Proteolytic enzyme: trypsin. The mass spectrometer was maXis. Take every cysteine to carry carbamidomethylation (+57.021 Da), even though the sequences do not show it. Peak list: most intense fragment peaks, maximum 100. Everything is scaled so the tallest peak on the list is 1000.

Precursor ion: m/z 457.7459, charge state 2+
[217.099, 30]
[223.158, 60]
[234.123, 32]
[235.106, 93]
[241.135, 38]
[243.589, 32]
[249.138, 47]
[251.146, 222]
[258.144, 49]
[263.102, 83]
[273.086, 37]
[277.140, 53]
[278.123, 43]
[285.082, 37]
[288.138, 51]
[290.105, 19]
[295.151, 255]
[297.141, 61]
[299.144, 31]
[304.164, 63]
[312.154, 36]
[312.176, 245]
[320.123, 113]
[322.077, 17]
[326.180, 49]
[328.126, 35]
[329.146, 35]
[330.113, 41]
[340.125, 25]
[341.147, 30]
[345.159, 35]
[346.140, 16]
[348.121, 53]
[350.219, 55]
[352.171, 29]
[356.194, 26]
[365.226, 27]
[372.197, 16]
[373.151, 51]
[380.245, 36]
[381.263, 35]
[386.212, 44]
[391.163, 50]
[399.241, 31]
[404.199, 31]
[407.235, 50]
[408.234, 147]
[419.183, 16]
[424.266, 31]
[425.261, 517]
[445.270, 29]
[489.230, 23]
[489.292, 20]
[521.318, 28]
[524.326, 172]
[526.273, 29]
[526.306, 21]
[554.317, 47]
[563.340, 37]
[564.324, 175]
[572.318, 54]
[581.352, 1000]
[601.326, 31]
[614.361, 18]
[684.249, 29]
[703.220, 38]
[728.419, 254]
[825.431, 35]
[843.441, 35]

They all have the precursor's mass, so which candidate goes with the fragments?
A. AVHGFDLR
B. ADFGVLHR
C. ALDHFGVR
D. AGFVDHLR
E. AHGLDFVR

(B)
b and y ions matched: 2 for A, 7 for B, 1 for C, 2 for D and 1 for E.

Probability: 99%
Peak assignments: 581.352 (y5), 425.261 (y3), 295.151 (y2-NH3), 728.419 (y6), 312.176 (y2), 564.324 (y5-NH3), 524.326 (y4), 408.234 (y3-NH3), 320.123 (int(DFG)), 235.106 (int(DF-CO)), 263.102 (int(DF)), 304.164 (int(FGV)), 350.219 (int(VLH)), 373.151 (b4-H2O), 391.163 (b4), 843.441 (y7), 825.431 (y7-H2O), 356.194 (y6-NH3++)